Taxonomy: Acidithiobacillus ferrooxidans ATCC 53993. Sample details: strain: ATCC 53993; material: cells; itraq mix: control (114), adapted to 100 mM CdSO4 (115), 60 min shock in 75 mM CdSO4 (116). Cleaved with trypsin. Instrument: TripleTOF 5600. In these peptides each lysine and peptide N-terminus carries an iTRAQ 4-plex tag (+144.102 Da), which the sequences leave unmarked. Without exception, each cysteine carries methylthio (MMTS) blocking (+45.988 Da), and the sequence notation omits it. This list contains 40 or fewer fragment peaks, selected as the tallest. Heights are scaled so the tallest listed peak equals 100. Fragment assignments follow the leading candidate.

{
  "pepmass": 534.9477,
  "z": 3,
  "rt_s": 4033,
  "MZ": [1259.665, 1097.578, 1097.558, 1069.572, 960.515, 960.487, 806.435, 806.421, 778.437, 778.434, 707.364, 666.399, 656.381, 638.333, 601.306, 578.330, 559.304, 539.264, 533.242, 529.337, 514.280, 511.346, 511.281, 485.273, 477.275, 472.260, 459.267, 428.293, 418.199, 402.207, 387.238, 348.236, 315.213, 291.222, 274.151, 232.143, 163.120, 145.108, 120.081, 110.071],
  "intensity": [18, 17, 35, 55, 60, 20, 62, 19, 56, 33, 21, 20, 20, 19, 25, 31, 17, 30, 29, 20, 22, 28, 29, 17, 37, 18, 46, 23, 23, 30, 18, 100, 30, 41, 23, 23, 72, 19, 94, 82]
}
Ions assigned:
m/z 232.143: y(2)
m/z 418.199: y(4)
m/z 533.242: y(5)
m/z 315.213: b(2)
m/z 428.293: b(3)
m/z 529.337: b(4)
m/z 666.399: b(5)
m/z 477.275: b(8)-H2O^2
m/z 110.071: H immonium
m/z 120.081: F immonium
m/z 145.108: cleaved tag
Assignment: AVLTHGFTVDGEGR
Assignment confidence: 0.99
Competing matches: none close
Modified residues: only the fixed ones | Monoisotopic mass: 1601.8284 Da | Error: -4.4 ppm | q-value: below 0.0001 | Observed mass: 1601.821 Da